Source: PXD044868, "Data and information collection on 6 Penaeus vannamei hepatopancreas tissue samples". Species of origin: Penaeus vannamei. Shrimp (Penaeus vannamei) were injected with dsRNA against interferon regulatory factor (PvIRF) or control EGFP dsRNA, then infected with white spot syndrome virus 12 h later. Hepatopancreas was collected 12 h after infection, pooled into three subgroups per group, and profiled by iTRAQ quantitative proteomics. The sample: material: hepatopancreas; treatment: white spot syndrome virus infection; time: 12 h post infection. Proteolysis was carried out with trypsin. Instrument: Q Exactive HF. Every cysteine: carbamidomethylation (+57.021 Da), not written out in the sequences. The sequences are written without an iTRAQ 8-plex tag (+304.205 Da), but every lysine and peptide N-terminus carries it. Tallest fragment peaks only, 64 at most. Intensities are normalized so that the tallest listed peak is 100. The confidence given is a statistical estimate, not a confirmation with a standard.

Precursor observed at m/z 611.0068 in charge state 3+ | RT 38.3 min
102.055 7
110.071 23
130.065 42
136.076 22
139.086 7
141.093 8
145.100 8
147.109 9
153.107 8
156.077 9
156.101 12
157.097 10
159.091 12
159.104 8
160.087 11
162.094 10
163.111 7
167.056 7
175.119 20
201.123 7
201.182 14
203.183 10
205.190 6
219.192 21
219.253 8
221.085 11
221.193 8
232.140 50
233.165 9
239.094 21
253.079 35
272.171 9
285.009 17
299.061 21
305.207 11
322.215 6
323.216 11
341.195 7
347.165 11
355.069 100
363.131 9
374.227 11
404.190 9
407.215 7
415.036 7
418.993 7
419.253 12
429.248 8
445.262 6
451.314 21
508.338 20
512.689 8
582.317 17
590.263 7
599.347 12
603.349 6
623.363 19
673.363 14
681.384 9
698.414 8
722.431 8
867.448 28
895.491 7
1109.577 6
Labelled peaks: {"y(1)": 451.314, "y(2)": 508.338, "y(3)": 623.363, "y(4)": 722.431, "b(1)": 419.253, "b(2)": 582.317, "b(3)": 681.384, "b(5)": 867.448, "b(7)": 1109.577, "E immonium": 102.055, "Y immonium": 136.076}
Best candidate: NYVADIEVDGK
Probability correct: 0.99
Next best: none found
Modified residues: only the fixed ones; Monoisotopic mass: 1829.9985 Da; Mass error: +0.1 ppm; Matched intensity: 19%; Neutral mass: 1829.999 Da; Cleavage: one end was not made by the enzyme